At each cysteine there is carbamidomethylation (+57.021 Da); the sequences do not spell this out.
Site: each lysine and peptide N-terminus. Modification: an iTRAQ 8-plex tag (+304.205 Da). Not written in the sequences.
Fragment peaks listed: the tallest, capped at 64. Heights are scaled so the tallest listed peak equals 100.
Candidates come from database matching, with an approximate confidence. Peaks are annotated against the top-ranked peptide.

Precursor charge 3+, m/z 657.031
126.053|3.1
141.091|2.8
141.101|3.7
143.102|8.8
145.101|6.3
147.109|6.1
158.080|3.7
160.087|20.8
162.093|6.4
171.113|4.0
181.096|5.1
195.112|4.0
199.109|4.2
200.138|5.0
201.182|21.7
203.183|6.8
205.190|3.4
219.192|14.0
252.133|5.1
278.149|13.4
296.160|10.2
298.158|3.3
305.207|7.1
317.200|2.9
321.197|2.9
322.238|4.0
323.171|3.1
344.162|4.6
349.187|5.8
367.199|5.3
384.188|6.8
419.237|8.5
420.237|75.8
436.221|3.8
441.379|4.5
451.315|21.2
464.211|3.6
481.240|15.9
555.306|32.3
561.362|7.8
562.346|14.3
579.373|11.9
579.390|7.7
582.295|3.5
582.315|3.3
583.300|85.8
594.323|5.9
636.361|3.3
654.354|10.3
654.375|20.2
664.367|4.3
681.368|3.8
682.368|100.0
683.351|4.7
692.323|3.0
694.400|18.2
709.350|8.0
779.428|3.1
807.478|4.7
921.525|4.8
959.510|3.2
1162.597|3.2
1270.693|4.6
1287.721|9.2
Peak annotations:
- 451.315: y(1)
- 579.373: y(2)
- 694.400: y(3)
- 807.478: y(4)
- 921.525: y(5)
- 1287.721: y(9)
- 420.237: b(1)
- 583.300: b(2)
- 682.368: b(3)
- 1162.597: b(8)
- 561.362: y(2)-H2O
- 562.346: y(2)-NH3
- 1270.693: y(9)-NH3
- 959.510: b(6)-H2O
- 555.306: a(2)
- 654.375: a(3)
- 171.113: int(PT-CO)
- 181.096: int(PT-H2O)
- 195.112: int(PP)
- 199.109: int(PT)
- 278.149: int(PPT-H2O)
- 296.160: int(PPT)
- 384.188: int(PTAN)
- 481.240: int(PPTAN)
- 594.323: int(PPTANL)
Possible peptides:
  DYVPPTANLDQK (confidence 99%)
Mods: only the fixed ones
Share of listed intensity explained: 68%
Backbone bonds with an ion: 8 of 11
Source protein: Staphylococcal nuclease domain-containing protein 1 (Snd1, Q78PY7)
Protein positions: 328-339
Organism: Mus musculus
Observed mass: 1968.071 Da
Residues whose order the peaks leave open: P4-A7

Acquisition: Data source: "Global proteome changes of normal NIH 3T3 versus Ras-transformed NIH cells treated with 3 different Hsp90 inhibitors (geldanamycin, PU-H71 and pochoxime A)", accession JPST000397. Organism: Mus musculus. Experimental condition: material: cultured fibroblast cells; time: 24 h treatment; medium: DMEM with 10% fetal bovine serum; mixed in run: normal NIH-3T3 and Ras-transformed NIH-3T3 cells treated with vehicle (DMSO), geldanamycin, PU-H71 or pochoxime A. Enzymatic digestion was performed using trypsin. The spectra were recorded on TripleTOF 5600.